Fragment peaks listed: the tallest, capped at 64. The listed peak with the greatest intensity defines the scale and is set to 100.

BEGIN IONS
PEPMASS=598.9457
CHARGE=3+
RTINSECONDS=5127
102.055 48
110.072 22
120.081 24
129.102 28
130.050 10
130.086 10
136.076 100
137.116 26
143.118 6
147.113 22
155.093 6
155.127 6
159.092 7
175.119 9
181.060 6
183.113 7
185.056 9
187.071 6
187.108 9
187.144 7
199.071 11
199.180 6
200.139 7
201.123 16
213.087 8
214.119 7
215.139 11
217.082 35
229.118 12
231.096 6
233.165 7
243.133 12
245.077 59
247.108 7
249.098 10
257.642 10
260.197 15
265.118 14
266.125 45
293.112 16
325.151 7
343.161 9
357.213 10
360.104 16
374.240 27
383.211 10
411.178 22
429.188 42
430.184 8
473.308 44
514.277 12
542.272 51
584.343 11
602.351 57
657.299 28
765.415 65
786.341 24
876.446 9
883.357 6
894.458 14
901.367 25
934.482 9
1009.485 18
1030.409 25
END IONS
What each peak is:
- 147.113: y1
- 260.197: y2
- 374.240: y3
- 473.308: y4
- 602.351: y5
- 765.415: y6
- 383.211: y6(2+)
- 894.458: y7
- 1009.485: y8
- 266.125: b2
- 429.188: b3
- 542.272: b4
- 657.299: b5
- 786.341: b6
- 901.367: b7
- 1030.409: b8
- 129.102: y1-H2O
- 130.086: y1-NH3
- 357.213: y3-NH3
- 584.343: y5-H2O
- 876.446: y7-H2O
- 249.098: b2-NH3
- 411.178: b3-H2O
- 883.357: b7-H2O
- 514.277: a4
- 201.123: int IN[Deamidated]-CO
- 214.119: int VN
- 217.082: int N[Deamidated]E-CO
- 229.118: int IN[Deamidated]
- 245.077: int N[Deamidated]E
- 265.118: int EY-CO
- 293.112: int EY
- 325.151: int EVN-H2O
- 343.161: int EVN
- 360.104: int N[Deamidated]ED
- 102.055: imm. E
- 110.072: imm. H
- 136.076: imm. Y
Peptide call: HQYIN[Deamidated]EDEYEVNLK (very strong)
Molecular formula: C79H115N19O29
Precursor mass error: +2.5 ppm
Explained intensity: 81%
Cleavages seen: 12 of 13
Protein's organism: Homo sapiens
Observed mass: 1793.815 Da

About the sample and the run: The sample is from Homo sapiens. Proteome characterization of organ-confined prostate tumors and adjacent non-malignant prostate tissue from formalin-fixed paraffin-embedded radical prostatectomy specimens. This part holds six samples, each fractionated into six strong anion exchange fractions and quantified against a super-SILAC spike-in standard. Sample conditions: material: prostate tissue, FFPE radical prostatectomy; extract: whole cell protein extract, FASP digest; method: super-SILAC spike-in, SAX fractionation, Q Exactive. Proteins were subjected to digestion with trypsin. Fragmented by HCD.